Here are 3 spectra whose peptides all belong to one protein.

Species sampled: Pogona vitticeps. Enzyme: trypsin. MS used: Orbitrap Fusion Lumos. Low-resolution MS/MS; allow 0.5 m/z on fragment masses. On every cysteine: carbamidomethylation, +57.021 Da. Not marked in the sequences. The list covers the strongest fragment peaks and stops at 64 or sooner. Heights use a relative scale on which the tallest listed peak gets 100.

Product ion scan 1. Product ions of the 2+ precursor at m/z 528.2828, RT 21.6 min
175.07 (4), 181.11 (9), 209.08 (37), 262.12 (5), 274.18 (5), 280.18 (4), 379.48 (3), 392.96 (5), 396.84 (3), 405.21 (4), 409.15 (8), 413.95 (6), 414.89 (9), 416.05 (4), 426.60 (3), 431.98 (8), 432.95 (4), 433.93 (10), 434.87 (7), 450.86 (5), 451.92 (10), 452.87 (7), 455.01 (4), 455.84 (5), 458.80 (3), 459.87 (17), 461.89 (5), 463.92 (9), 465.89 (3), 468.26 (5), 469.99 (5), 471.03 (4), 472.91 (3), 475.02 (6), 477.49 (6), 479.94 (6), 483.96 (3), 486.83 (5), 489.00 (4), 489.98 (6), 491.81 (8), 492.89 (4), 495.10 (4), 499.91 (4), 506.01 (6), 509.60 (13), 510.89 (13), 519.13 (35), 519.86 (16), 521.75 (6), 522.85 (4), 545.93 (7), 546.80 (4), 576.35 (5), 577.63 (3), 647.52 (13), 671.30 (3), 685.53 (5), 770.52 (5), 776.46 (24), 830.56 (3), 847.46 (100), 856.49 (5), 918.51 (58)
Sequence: HAAEATKTAR
Est. probability: 0.99
Ion assignments:
175.07 4 y1+
181.11 9 a2+
209.08 37 b2+
262.12 5 b3-H2O+
274.18 5 none
280.18 4 b3+
379.48 3 none
392.96 5 none
396.84 3 none
405.21 4 none
409.15 8 b4+
413.95 6 none
414.89 9 none
416.05 4 none
426.60 3 none
431.98 8 none
432.95 4 none
433.93 10 none
434.87 7 none
450.86 5 none
451.92 10 none
452.87 7 none
455.01 4 none
455.84 5 none
458.80 3 none
459.87 17 y9++
461.89 5 none
463.92 9 none
465.89 3 none
468.26 5 none
469.99 5 none
471.03 4 none
472.91 3 none
475.02 6 none
477.49 6 none
479.94 6 none
483.96 3 none
486.83 5 none
489.00 4 none
489.98 6 none
491.81 8 none
492.89 4 none
495.10 4 none
499.91 4 none
506.01 6 none
509.60 13 none
510.89 13 none
519.13 35 precursor-H2O++
519.86 16 none
521.75 6 none
522.85 4 none
545.93 7 none
546.80 4 none
576.35 5 y5+
577.63 3 none
647.52 13 y6+
671.30 3 none
685.53 5 none
770.52 5 none
776.46 24 y7+
830.56 3 none
847.46 100 y8+
856.49 5 none
918.51 58 y9+

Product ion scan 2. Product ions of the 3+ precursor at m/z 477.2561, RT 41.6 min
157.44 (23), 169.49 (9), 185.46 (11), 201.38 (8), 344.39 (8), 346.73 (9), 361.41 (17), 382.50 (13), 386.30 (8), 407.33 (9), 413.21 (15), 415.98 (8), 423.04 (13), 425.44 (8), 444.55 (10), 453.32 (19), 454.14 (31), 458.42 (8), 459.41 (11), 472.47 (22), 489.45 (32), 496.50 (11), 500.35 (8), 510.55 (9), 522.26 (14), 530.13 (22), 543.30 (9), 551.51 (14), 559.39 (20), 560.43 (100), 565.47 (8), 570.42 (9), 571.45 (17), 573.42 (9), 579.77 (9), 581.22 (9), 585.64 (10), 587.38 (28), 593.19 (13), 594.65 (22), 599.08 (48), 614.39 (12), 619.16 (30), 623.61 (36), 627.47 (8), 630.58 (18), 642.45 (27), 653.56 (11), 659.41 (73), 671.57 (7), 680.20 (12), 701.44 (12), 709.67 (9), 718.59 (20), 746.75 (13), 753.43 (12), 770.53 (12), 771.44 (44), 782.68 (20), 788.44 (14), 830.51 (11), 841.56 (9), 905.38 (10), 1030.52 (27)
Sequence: ALSKGNAEVAQWR
Est. probability: 0.99
Ion assignments:
157.44 23 none
169.49 9 none
185.46 11 none
201.38 8 none
344.39 8 y2-NH3+
346.73 9 none
361.41 17 y2+
382.50 13 none
386.30 8 none
407.33 9 none
413.21 15 none
415.98 8 y11+++
423.04 13 none
425.44 8 none
444.55 10 none
453.32 19 none
454.14 31 none
458.42 8 none
459.41 11 none
472.47 22 none
489.45 32 y3+
496.50 11 none
500.35 8 none
510.55 9 none
522.26 14 none
530.13 22 none
543.30 9 none
551.51 14 none
559.39 20 none
560.43 100 y4+
565.47 8 none
570.42 9 none
571.45 17 b6+
573.42 9 none
579.77 9 none
581.22 9 none
585.64 10 none
587.38 28 none
593.19 13 none
594.65 22 none
599.08 48 none
614.39 12 none
619.16 30 none
623.61 36 y11++
627.47 8 none
630.58 18 none
642.45 27 b7+
653.56 11 none
659.41 73 y5+
671.57 7 none
680.20 12 y12++
701.44 12 none
709.67 9 none
718.59 20 none
746.75 13 none
753.43 12 b8-H2O+
770.53 12 none
771.44 44 b8+
782.68 20 none
788.44 14 y6+
830.51 11 none
841.56 9 none
905.38 10 none
1030.52 27 y9+

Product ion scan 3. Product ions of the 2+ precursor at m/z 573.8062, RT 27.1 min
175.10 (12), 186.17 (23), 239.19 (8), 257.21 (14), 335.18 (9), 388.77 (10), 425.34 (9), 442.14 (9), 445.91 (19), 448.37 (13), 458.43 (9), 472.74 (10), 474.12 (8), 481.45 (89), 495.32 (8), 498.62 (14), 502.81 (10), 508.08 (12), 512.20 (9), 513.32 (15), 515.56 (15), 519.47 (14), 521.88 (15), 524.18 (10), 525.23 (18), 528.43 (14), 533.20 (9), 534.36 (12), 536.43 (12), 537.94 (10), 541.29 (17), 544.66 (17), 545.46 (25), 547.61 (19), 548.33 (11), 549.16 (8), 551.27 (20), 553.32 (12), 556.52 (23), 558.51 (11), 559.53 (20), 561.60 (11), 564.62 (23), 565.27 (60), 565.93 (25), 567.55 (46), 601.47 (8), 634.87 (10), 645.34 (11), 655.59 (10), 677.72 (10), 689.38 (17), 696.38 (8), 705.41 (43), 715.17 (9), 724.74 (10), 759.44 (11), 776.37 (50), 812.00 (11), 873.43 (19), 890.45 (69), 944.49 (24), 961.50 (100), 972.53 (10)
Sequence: GKANAEKLCR
Est. probability: 0.99
Ion assignments:
175.10 12 y1+
186.17 23 b2+
239.19 8 b3-H2O+
257.21 14 b3+
335.18 9 y2+
388.77 10 y6++
425.34 9 none
442.14 9 none
445.91 19 y7++
448.37 13 y3+
458.43 9 none
472.74 10 none
474.12 8 none
481.45 89 y8++
495.32 8 none
498.62 14 none
502.81 10 none
508.08 12 none
512.20 9 none
513.32 15 none
515.56 15 none
519.47 14 none
521.88 15 none
524.18 10 none
525.23 18 none
528.43 14 none
533.20 9 none
534.36 12 none
536.43 12 none
537.94 10 none
541.29 17 none
544.66 17 none
545.46 25 y9++
547.61 19 none
548.33 11 none
549.16 8 none
551.27 20 none
553.32 12 b6-H2O+
556.52 23 none
558.51 11 none
559.53 20 none
561.60 11 none
564.62 23 none
565.27 60 precursor-H2O++
565.93 25 none
567.55 46 none
601.47 8 none
634.87 10 none
645.34 11 none
655.59 10 none
677.72 10 none
689.38 17 none
696.38 8 none
705.41 43 y5+
715.17 9 none
724.74 10 none
759.44 11 y6-NH3+
776.37 50 y6+
812.00 11 none
873.43 19 y7-NH3+
890.45 69 y7+
944.49 24 y8-NH3+ or a9+
961.50 100 y8+
972.53 10 b9+

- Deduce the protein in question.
  Myosin-15 isoform X1 (MYH15, A0ABM5FX89).